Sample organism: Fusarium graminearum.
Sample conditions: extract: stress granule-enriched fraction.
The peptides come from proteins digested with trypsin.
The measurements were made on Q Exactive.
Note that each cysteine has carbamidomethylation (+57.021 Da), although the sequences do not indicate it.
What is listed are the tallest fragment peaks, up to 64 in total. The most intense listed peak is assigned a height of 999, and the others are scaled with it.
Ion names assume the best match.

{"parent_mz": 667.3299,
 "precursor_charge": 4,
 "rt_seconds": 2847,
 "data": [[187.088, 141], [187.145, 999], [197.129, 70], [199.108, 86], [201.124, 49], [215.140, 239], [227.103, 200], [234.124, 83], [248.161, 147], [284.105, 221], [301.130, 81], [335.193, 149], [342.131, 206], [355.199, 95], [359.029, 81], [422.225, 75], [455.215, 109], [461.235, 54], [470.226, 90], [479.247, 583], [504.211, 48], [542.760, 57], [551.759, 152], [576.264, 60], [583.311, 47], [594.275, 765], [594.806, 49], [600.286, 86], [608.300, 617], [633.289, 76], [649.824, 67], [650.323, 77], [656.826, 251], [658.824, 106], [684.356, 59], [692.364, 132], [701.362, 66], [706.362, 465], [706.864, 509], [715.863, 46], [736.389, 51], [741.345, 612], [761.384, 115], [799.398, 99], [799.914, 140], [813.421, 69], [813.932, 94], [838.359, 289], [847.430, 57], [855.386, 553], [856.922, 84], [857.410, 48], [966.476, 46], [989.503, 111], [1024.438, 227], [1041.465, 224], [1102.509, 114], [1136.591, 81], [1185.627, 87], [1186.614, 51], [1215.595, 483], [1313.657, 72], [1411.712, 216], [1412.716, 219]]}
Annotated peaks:
187.15,a2
594.28,y6
741.35,y7
479.25,y5
855.39,y8
706.86,b12-H2O++ isotope
706.36,b12-H2O++
838.36,y8-NH3
215.14,b2
1024.44,y9-NH3
1041.47,y9
1412.72,b12-H2O isotope
1411.71,b12-H2O
342.13,int(PED)
227.10,int(PE)
335.19,y3
248.16,y2
761.38,int(PEKDYK)
455.22,int(PEDL)
658.82,b11++
355.20,int(PEK)
470.23,int(PEKD)
199.11,int(PE-CO)
301.13,int(WN)
650.32,b11-H2O++ isotope
633.29,int(PEKDY)
422.23,y4
197.13,b2-H2O
813.42,b14++
649.82,b11-H2O++
576.26,y6-H2O
684.36,b6
847.43,b7
461.24,y5-H2O
Proposed peptide: TLPEKDYKPEDLPVWNFDGSSTK (confident)
PTMs: none
Elemental formula: C121H180N28O40
Calculated mass: 2665.2912 Da
Cleavages seen: 12 of 22
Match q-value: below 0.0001
Source protein: Glutamine synthetase (FUG_LOCUS35025, A0A2H3FFJ6)
Species: Gibberella zeae
Measured neutral mass: 2665.290 Da
Order not fixed by the main ion series: T1-L2, P3-D6, K8-D11, L12-V14, T22-K23